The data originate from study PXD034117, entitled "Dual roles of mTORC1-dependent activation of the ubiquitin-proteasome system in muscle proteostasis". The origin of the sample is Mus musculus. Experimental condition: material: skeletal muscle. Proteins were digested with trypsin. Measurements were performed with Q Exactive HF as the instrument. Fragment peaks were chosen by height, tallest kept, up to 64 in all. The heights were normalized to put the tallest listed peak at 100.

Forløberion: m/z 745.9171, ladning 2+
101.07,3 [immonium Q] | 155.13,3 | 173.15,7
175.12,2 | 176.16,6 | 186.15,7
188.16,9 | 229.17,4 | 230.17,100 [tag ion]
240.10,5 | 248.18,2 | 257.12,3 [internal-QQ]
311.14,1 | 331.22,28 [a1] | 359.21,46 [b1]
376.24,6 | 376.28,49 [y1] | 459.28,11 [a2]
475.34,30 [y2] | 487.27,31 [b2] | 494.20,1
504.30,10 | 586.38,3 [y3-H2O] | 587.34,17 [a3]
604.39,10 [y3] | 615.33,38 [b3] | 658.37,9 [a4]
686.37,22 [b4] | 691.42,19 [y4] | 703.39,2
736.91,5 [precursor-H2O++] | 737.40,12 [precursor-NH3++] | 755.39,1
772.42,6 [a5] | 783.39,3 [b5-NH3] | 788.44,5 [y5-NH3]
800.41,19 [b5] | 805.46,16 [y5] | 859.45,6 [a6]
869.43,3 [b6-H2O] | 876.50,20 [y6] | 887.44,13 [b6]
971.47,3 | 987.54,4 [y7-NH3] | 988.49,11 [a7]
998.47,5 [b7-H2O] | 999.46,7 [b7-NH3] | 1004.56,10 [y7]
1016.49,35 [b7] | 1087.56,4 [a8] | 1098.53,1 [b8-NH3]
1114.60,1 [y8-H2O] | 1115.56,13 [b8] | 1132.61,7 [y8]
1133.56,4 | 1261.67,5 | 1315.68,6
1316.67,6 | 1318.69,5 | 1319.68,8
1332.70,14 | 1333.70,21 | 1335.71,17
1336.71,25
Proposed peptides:
1. [TMT6plex]-EQQANSEVK[TMT6plex], 0.99
Mods: a TMT 6/10/11-plex tag on the N-terminus and a TMT 6/10/11-plex tag on K9
Molecular formula: C57[13C]8H109N15[15N]2O22
Calculated monoisotopic mass: 1489.8142 Da
Bonds covered: 8 of 8
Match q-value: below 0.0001
Taxon: Mus musculus
Measured neutral mass: 1489.820 Da
Order not fixed by the main ion series: none